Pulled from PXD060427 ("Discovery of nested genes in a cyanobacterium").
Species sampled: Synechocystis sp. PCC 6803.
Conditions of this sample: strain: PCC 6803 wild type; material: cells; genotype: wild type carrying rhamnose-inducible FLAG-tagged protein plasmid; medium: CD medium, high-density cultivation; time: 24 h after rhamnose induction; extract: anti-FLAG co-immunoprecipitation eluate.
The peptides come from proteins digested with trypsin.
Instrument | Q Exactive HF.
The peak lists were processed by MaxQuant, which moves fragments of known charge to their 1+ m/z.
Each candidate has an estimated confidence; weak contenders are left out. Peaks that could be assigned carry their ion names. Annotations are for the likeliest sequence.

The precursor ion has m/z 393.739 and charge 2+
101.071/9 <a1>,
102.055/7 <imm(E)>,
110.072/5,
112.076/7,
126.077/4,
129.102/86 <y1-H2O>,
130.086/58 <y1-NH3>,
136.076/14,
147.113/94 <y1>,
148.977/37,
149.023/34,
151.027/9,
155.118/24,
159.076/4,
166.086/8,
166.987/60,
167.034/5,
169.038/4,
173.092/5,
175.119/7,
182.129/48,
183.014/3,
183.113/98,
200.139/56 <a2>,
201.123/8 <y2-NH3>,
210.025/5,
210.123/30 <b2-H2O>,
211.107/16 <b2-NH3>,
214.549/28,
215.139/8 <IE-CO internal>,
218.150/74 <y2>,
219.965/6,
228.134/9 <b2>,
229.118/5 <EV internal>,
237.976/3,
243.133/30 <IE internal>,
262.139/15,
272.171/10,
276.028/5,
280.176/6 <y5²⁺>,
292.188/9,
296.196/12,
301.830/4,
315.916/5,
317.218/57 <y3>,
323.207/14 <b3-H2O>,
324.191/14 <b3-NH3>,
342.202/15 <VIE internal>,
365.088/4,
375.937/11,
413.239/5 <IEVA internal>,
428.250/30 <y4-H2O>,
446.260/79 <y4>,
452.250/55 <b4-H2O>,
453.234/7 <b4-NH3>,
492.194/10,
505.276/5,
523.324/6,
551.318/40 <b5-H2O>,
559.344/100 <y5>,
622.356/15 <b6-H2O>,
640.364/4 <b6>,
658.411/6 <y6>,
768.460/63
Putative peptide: QVIEVAK
Assignment confidence: 0.99
PTMs: none
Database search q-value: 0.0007
Species: Synechocystis sp.
Residues the ladder does not order: none